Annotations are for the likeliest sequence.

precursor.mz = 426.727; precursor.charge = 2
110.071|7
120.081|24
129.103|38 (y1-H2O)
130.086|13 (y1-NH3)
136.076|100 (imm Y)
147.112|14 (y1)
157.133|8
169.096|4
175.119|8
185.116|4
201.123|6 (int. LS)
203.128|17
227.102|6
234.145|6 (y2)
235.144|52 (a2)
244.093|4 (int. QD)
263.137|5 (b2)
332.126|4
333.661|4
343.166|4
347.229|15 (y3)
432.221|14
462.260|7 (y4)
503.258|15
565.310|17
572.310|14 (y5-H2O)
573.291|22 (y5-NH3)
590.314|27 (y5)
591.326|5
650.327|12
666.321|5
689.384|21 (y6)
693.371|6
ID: YVQDLSK (confidence 0.99)
Monoisotopic mass: 851.4389 Da; Share of listed intensity explained: 68%; Backbone bonds with an ion: 6 of 6; Order not fixed by the main ion series: none

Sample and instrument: Organism: Canis lupus familiaris. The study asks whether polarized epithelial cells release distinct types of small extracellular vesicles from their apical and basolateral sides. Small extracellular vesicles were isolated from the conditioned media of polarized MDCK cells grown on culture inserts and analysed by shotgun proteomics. The sample: strain: MDCK; material: small extracellular vesicles (100,000 g pellet) from conditioned medium; medium: culture medium without fetal bovine serum. Digestion of the proteins employed trypsin. The mass spectrometer was Q Exactive.